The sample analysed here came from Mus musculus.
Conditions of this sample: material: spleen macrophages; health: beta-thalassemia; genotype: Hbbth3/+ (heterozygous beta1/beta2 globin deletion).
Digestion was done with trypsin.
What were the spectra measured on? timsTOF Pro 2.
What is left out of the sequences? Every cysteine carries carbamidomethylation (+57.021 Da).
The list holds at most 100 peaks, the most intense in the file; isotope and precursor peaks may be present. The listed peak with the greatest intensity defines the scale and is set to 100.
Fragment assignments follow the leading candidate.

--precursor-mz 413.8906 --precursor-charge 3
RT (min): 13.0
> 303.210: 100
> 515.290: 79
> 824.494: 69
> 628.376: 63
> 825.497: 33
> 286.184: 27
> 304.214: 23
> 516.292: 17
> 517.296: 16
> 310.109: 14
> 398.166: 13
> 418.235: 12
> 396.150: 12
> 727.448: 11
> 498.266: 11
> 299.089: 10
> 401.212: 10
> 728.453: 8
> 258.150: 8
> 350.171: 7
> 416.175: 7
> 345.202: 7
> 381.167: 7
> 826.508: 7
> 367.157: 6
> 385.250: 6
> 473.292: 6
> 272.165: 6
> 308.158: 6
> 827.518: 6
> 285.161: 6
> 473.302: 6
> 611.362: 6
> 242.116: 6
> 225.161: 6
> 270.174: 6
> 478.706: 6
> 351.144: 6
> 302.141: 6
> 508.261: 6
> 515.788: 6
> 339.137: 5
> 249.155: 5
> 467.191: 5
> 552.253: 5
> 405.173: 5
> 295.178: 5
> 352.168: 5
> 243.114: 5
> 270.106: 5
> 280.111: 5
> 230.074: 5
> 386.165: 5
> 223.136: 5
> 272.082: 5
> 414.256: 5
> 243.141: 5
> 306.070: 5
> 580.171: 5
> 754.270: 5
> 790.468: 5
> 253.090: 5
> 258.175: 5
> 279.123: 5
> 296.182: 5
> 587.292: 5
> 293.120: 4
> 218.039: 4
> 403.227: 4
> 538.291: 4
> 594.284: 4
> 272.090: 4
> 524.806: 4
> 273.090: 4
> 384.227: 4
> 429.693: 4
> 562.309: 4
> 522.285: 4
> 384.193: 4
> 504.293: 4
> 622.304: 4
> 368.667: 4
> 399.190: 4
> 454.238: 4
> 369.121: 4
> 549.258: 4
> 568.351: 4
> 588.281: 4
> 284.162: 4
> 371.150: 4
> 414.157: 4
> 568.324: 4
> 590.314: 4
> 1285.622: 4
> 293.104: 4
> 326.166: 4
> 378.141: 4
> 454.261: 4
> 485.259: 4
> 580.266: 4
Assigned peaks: 303.210 = y2; 418.235 = y3; 515.290 = y4; 258.150 = y4++; 628.376 = y5; 727.448 = y6; 824.494 = y7; 416.175 = b5; 286.184 = y2-NH3; 401.212 = y3-NH3; 498.266 = y4-NH3; 398.166 = b5-H2O; 594.284 = b7-H2O; 230.074 = internal-GDG; 326.166 = internal-LPD; 454.261 = internal-LPDK; 304.214 = y2 13C; 516.292 = y4 13C; 728.453 = y6 13C; 825.497 = y7 13C; 826.508 = y7 13C2; 827.518 = y7 13C3
Interpretation: VGDGSPVLPDKR (confidence 0.99)
Mods: none
Chemical formula: C53H90N16O18
Calculated mass: 1238.6619 Da
Cleavages seen: 6 of 11
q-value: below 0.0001
Species: Mus musculus
Precursor neutral mass: 1238.650 Da